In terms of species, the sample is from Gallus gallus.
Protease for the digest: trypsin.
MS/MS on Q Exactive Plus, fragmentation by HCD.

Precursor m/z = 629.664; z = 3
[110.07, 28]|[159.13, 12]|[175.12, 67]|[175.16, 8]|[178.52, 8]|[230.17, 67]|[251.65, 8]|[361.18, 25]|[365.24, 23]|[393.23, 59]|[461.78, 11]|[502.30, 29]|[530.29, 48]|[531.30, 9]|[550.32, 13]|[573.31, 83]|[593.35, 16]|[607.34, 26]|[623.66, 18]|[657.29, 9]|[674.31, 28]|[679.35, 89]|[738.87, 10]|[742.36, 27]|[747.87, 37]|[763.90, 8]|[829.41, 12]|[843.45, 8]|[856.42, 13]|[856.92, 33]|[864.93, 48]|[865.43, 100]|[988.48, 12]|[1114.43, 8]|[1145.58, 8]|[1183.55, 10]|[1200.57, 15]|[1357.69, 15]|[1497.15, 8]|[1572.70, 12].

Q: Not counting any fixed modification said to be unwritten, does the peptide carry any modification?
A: Yes. On the peptide: a TMT 6/10/11-plex tag on the N-terminus and a TMT 6/10/11-plex tag on K5.

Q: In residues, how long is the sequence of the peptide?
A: 12 residues.

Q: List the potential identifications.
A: [TMT6plex]-YHPDK[TMT6plex]NPSEGER
Conf.: 99%
Other candidates: none in contention

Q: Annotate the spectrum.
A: {"110.07": "imm(H)", "175.12": "y1", "230.17": "cleaved tag", "361.18": "y3", "365.24": "a1", "393.23": "b1", "502.30": "a2", "530.29": "b2", "550.32": "b5(2+)", "573.31": "y8(2+)", "607.34": "b6(2+)", "623.66": "precursor-18(3+)", "657.29": "y6-17", "674.31": "y6", "679.35": "y10(2+)", "738.87": "y11-18(2+)", "742.36": "b4", "747.87": "y11(2+)", "763.90": "b9(2+)", "1357.69": "y10"}

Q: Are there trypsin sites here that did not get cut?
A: The peptide has 1, after K5.

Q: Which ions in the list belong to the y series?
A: y1, y3, y6, y8, y10 and y11.

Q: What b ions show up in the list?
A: b1, b2, b4, b5, b6 and b9.

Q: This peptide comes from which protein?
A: DnaJ homolog subfamily A member 1 (DNAJA4, A0A8V1A4B0), residues 33 to 44.